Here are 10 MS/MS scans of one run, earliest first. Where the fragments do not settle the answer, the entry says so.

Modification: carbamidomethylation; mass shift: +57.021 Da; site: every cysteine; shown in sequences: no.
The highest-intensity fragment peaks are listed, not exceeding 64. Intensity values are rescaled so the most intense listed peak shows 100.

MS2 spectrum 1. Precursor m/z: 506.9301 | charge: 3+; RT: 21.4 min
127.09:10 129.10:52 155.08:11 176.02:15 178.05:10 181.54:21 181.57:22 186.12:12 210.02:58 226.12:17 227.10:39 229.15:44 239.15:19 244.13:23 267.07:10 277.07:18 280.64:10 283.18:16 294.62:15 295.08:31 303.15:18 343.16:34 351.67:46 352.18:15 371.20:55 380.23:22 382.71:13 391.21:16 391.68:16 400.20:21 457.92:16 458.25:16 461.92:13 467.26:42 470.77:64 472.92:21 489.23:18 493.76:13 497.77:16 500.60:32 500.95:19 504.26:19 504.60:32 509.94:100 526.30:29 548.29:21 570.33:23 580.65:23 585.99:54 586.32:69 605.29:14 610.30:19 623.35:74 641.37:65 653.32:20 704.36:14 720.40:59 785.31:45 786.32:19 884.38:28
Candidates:
* GHQQGPPPPPPGKPQ	90%
Explained intensity: 26%
From protein: Salivary acidic proline-rich phosphoprotein 1/2 (PRH1, P02810)
Assignments: 227.10 = y2-17, 244.13 = y2, 283.18 = int(PGK), 294.62 = b6-17^2, 303.15 = b6^2, 343.16 = b7-17^2, 351.67 = b7^2, 380.23 = int(PPGK), 391.68 = b8-17^2, 400.20 = b8^2, 497.77 = y10-17^2, 526.30 = y5, 605.29 = b6, 623.35 = y6, 720.40 = y7

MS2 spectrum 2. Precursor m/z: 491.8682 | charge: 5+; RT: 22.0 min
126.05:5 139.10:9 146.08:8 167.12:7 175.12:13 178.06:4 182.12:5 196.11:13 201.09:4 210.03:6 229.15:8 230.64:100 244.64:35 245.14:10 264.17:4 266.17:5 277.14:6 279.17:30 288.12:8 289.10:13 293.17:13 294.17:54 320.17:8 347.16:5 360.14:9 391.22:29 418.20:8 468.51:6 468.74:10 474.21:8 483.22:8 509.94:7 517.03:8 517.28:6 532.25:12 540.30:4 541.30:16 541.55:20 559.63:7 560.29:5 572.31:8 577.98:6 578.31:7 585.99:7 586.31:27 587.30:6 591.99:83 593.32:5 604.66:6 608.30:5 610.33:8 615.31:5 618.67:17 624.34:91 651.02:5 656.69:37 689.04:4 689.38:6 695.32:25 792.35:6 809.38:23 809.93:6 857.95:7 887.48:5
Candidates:
* RHPPPPPFQNQQRPPRRGHR	90%
Explained intensity: 43%
From protein: Proline-rich protein 4 (PRR4, Q16378)
Assignments: 175.12 = y1, 196.11 = b3^2, 244.64 = b4^2, 266.17 = a2, 277.14 = b2-17, 293.17 = b5^2, 294.17 = b2, 391.22 = b3, 559.63 = y13^3, 591.99 = y14^3, 624.34 = y15^3, 656.69 = y16^3, 689.04 = y17^3, 689.38 = y17^3 iso1, 887.48 = y14^2

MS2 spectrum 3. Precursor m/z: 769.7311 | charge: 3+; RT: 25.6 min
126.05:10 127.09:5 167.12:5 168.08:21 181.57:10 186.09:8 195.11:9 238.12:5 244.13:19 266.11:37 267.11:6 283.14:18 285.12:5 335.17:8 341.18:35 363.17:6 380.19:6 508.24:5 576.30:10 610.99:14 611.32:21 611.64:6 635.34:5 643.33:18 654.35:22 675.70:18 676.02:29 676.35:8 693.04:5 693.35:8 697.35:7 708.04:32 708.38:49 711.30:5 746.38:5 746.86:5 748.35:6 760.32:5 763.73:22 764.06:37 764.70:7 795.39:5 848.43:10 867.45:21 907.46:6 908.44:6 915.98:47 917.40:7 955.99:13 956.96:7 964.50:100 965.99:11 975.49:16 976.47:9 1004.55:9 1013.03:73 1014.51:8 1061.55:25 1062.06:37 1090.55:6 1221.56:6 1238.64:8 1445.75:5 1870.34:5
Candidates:
* QGPPPPPQGGRPHRPPQGQPPQ	90%
Explained intensity: 68%
From protein: Basic salivary proline-rich protein 3 (PRB3, Q04118)
Assignments: 167.12 = int(PP-28), 168.08 = b2-18, 186.09 = b2, 195.11 = int(PP), 244.13 = y2, 266.11 = b3-17, 283.14 = b3, 341.18 = y3, 363.17 = b4-17, 380.19 = b4, 643.33 = b13-18^2, 708.04 = y20^3, 708.38 = y20^3 iso1, 746.38 = y14-17^2, 763.73 = precursor-18^3, 764.06 = precursor-17^3, 848.43 = y8, 867.45 = y16^2, 907.46 = y17-17^2, 915.98 = y17^2, 955.99 = y18-17^2, 964.50 = y18^2, 975.49 = b19-17^2, 1013.03 = y19^2, 1061.55 = y20^2, 1062.06 = y20^2 iso1, 1238.64 = y11

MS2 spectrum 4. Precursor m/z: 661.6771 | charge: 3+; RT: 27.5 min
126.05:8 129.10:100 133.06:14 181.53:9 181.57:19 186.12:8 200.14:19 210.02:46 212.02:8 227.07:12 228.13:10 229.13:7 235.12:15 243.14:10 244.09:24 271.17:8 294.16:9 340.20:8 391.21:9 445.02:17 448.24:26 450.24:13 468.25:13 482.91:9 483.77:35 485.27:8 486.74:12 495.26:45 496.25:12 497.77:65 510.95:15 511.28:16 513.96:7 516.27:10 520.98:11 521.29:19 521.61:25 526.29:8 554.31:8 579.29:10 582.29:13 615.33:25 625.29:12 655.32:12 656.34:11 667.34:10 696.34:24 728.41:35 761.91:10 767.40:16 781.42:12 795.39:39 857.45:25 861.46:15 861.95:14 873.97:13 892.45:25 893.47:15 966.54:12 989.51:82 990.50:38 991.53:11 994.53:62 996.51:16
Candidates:
* AKAGKGMHGGVPGGKQFIEN	90%
Explained intensity: 36%
From protein: Extracellular glycoprotein lacritin (LACRT, Q9GZZ8)
Assignments: 133.06 = y1, 200.14 = b2, 244.09 = y2-18, 271.17 = b3, 391.21 = b8^2, 448.24 = b10^2, 486.74 = y9-17^2, 495.26 = y9^2, 497.77 = b11^2, 615.33 = int(PGGKQF), 781.42 = b8, 861.46 = b18^2, 892.45 = y8, 966.54 = a11, 989.51 = y9, 994.53 = b11

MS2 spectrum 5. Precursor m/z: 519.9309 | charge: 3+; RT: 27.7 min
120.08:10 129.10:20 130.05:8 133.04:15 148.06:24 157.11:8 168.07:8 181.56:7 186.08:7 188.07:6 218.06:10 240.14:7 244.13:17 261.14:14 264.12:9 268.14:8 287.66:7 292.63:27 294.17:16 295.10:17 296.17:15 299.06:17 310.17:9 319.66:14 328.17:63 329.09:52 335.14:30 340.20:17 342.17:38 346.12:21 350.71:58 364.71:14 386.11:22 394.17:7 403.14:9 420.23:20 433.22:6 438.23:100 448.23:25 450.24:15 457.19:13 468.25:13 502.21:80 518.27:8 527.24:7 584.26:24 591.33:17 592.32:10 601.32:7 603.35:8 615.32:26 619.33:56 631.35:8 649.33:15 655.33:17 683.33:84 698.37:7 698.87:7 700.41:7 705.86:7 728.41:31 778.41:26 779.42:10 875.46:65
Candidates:
* KGM(+15.99)HGGVPGGKQFIE	90%
Explained intensity: 44%
From protein: Extracellular glycoprotein lacritin (LACRT, Q9GZZ8)
Assignments: 120.08 = imm(F), 130.05 = y1-18, 148.06 = y1, 261.14 = y2, 264.12 = b5^2, 292.63 = b6^2, 340.20 = int(PGGK), 342.17 = b7^2, 438.23 = y8^2, 468.25 = int(PGGKQ), 518.27 = y4-18, 527.24 = b5, 584.26 = b6, 615.32 = int(PGGKQF), 619.33 = b7-64, 649.33 = b13^2, 655.33 = a7, 683.33 = b7, 705.86 = b14^2, 778.41 = y7, 875.46 = y8

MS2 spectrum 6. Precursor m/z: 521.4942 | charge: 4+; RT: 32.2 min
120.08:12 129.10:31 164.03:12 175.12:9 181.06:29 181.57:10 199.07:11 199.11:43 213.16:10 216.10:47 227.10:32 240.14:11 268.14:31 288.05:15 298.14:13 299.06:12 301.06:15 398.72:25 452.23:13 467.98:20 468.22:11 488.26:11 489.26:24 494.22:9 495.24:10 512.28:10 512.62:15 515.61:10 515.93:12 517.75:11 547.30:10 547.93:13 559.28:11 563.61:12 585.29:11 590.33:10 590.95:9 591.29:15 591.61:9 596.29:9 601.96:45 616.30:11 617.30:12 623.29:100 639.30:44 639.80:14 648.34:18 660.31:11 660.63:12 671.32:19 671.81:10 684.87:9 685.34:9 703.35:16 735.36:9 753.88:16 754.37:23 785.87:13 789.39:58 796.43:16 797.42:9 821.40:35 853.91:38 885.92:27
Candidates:
* SQPEATKCFQWQRNM(+15.99)R	98%
Explained intensity: 44%
From protein: Lactotransferrin (LTF, P02788)
Assignments: 120.08 = imm(F), 175.12 = y1, 199.07 = b2-17, 216.10 = b2, 298.14 = int(PEA), 517.75 = y7^2, 547.93 = y12^3, 585.29 = int(WQRN), 590.95 = y13^3, 591.29 = y8^2, 623.29 = y14^3, 639.30 = y9-64^2, 671.32 = y9^2, 703.35 = y10-64^2, 735.36 = y10^2, 753.88 = y11-64^2, 785.87 = y11^2, 789.39 = y12-64^2, 821.40 = y12^2, 853.91 = y13-64^2, 885.92 = y13^2

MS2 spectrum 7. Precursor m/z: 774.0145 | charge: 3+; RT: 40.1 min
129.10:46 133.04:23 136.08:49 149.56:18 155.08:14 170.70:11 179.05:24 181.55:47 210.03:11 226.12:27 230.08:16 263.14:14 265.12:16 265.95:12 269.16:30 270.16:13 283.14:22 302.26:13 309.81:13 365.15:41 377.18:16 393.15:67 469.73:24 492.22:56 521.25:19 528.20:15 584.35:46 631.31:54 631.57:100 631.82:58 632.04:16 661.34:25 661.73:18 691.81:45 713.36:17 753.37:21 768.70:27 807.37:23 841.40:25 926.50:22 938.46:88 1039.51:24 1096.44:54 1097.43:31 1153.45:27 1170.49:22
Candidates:
* NSRYWCNDGKTPGAVNACHL	90%
Explained intensity: 34%
From protein: Lysozyme C (LYZ, P61626)
Assignments: 133.04 = imm(C(cam)), 136.08 = imm(Y), 226.12 = int(PGA), 269.16 = y2, 469.73 = y9^2, 521.25 = b4, 691.81 = b11^2, 713.36 = y6, 807.37 = y15^2, 841.40 = y8, 938.46 = y9, 1039.51 = y10, 1096.44 = b8, 1153.45 = b9

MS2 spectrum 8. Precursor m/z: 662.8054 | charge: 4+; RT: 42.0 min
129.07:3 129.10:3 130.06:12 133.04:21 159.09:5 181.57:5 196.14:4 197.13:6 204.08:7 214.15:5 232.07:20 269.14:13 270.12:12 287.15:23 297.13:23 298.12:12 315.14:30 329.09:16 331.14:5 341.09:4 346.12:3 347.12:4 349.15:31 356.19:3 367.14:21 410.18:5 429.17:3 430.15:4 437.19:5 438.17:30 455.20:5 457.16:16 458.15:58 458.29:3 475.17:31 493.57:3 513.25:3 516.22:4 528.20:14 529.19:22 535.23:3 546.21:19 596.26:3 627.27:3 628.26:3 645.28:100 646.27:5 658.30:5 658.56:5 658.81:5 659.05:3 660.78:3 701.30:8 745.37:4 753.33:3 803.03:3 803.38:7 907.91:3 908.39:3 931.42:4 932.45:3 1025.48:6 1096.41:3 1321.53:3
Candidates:
* QINSRYWCNDGKTPGAVNACHLS	60%
* something unlisted	40%
Assignments: 133.04 = imm(C(cam)), 159.09 = imm(W), 214.15 = a2, 356.19 = b3, 513.25 = y10^2, 516.22 = y4, 658.30 = precursor-18^4, 658.56 = precursor-17^4, 658.81 = precursor-17^4 iso1, 660.78 = b10-17^2, 701.30 = y6, 745.37 = b6-17, 753.33 = b12-17^2, 803.03 = y21^3, 803.38 = b13-18^2, 931.42 = b7-17, 1025.48 = y10

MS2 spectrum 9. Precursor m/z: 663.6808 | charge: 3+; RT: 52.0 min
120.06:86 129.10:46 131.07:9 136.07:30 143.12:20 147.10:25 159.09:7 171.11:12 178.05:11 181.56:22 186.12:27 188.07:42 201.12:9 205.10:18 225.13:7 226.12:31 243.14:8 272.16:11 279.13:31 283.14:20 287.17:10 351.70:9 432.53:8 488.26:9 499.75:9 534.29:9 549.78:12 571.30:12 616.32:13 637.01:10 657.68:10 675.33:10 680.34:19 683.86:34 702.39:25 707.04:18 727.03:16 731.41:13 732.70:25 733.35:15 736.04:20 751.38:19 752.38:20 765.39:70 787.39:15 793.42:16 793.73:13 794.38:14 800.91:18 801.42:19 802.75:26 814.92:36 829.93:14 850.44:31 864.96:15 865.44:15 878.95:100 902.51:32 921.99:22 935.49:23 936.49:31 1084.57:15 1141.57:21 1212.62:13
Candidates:
* GKTTYEKYLGPQYVAGIT	99%
Explained intensity: 41%
From protein: Lactotransferrin (LTF, P02788)
Assignments: 120.06 = y1, 136.07 = imm(Y), 186.12 = b2, 272.16 = y3-18, 283.14 = int(GPQ), 287.17 = b3, 571.30 = b10^2, 657.68 = precursor-18^3, 675.33 = b12-17^2, 680.34 = b6, 683.86 = b12^2, 765.39 = b13^2, 801.42 = y14^2, 814.92 = b14^2, 850.44 = b15^2, 878.95 = b16^2, 935.49 = b17^2, 1084.57 = b9

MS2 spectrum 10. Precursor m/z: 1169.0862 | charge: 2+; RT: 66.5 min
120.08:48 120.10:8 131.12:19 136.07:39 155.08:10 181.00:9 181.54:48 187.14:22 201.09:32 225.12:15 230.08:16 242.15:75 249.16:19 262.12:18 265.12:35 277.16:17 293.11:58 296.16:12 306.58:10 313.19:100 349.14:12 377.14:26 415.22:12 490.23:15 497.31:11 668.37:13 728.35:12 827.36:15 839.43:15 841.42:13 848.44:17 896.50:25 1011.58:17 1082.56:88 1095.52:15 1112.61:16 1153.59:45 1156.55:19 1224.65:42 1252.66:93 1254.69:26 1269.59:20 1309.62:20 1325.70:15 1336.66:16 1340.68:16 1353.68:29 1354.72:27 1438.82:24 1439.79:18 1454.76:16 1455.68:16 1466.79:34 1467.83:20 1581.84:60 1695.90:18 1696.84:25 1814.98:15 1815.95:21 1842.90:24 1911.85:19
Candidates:
* IQAIAENRADAVTLDGGFIYEA	90%
Explained intensity: 57%
From protein: Lactotransferrin (LTF, P02788)
Assignments: 120.08 = imm(F), 136.07 = imm(Y), 201.09 = y2-18, 225.12 = b2-17, 230.08 = int(DGG), 242.15 = b2, 249.16 = int(IY-28), 262.12 = int(GGF), 265.12 = int(YE-28), 277.16 = int(IY), 293.11 = int(YE), 296.16 = b3-17, 313.19 = b3, 377.14 = int(DGGF), 497.31 = b5, 839.43 = b17-18^2, 848.44 = b17^2, 896.50 = b8, 1082.56 = b10, 1153.59 = b11, 1252.66 = b12, 1336.66 = b13-17, 1466.79 = b14, 1581.84 = b15

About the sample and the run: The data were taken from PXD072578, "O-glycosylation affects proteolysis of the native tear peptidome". The sample under study is from Homo sapiens. Recorded for this sample: material: tear fluid; extract: endogenous peptides (10 kDa filtrate). Protease: none. Recorded with HCD fragmentation (instrument: Orbitrap Eclipse).